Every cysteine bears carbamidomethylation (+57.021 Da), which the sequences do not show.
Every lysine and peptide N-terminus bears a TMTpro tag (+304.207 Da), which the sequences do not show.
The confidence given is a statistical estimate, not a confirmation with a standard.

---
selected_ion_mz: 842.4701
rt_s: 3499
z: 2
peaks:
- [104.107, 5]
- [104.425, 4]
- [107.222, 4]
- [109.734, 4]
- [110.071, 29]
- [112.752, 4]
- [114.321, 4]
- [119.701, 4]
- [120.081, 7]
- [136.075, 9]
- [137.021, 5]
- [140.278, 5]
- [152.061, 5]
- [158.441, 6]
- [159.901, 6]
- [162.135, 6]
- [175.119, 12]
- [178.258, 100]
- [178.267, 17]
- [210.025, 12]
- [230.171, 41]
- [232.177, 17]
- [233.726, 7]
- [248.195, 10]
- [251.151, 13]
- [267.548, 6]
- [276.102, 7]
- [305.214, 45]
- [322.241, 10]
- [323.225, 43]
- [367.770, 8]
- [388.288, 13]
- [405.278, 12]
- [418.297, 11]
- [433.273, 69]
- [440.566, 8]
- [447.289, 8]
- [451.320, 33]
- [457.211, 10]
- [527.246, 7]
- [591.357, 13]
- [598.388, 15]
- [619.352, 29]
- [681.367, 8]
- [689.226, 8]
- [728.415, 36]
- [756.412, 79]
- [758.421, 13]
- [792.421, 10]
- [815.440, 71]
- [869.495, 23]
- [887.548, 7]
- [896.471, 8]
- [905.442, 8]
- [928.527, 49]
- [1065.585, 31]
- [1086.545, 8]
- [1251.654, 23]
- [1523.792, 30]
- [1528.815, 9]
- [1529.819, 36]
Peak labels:
451.320 → y1 +K
598.388 → y2 +F
758.421 → y3 +C
815.440 → y4 +G
928.527 → y5 +L
1065.585 → y6 +H
1251.654 → y7 +W
433.273 → b1 +Q
619.352 → b2 +W
756.412 → b3 +H
869.495 → b4 +L
1086.545 → b6 +GC
405.278 → a1
591.357 → a2
728.415 → a3
251.151 → HL internal
110.071 → imm. H
120.081 → imm. F
305.214 → intact tag
Call: QWHLGCFK (high)
Mods: only the fixed ones
Chemical formula: C66[13C]14H120N16[15N]4O17S
Neutral mass: 1682.926 Da
Order not fixed by the main ion series: none

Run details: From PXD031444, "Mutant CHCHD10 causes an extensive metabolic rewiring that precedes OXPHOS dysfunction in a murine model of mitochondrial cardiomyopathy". The sample is from Mus musculus. Sample conditions: material: heart. Proteolysis: trypsin. Fragmentation: HCD; instrument: Orbitrap Fusion Lumos.